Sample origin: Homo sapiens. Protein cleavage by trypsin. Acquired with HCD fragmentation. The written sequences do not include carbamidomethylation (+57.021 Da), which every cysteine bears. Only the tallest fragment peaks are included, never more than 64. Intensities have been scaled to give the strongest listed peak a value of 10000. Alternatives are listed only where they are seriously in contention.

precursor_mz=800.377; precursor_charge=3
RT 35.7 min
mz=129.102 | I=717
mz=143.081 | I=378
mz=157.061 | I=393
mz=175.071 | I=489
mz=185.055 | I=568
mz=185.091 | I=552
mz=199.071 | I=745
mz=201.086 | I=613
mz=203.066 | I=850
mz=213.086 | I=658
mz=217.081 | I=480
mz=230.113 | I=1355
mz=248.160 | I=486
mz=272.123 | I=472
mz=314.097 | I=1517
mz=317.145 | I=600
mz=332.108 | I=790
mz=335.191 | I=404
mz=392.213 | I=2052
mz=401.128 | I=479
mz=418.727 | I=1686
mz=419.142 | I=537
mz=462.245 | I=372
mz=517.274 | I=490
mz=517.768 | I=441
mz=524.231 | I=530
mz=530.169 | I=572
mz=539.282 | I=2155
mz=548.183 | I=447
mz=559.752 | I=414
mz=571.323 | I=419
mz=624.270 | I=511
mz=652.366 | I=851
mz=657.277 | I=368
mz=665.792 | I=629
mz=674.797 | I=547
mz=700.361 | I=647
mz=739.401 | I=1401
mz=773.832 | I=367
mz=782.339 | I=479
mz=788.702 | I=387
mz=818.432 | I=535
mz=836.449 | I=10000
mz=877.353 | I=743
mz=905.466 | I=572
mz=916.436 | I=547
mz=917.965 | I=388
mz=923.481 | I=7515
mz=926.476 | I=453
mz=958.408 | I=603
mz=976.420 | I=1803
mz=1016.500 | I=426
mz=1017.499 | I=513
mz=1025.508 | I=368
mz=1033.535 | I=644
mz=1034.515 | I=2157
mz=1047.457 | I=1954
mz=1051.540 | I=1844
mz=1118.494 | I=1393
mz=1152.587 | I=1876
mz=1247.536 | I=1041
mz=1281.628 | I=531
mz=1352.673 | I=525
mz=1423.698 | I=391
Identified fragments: 129.102: y1-H2O, 143.081: int(AA), 175.071: a2, 185.055: b2-H2O, 185.091: int(SP), 199.071: int(SE-H2O), 201.086: int(AE), 203.066: b2, 217.081: int(SE), 230.113: int(TQ), 248.160: y2, 272.123: int(AAE), 314.097: b3-H2O, 317.145: int(TQS), 332.108: b3, 335.191: y3, 392.213: y4, 401.128: b4-H2O, 418.727: y8 2+, 419.142: b4, 462.245: y9 2+, 517.274: y10-H2O 2+, 524.231: b10 2+, 530.169: b5-H2O, 539.282: y5, 548.183: b5, 559.752: b11 2+, 624.270: b12 2+, 652.366: y6, 665.792: b13-H2O 2+, 674.797: b13 2+, 739.401: y7, 773.832: b15-NH3 2+, 782.339: b15 2+, 818.432: y8-H2O, 836.449: y8, 877.353: b8, 905.466: y9-H2O, 917.965: y18-NH3 2+, 923.481: y9, 926.476: y18 2+, 958.408: b9-H2O, 976.420: b9, 1025.508: y20-H2O 2+, 1033.535: y10-H2O, 1034.515: y20 2+, 1047.457: b10, 1051.540: y10, 1118.494: b11, 1152.587: y11, 1247.536: b12, 1281.628: y12, 1352.673: y13, 1423.698: y14
Proposed peptide: N[+0.9840]SESESNKVAAETQSPSLFGSTK (prob. 99%)
Mods: deamidation on N1; Elemental formula: C99H159N27O42; Organism: Homo sapiens; Precursor neutral mass: 2398.109 Da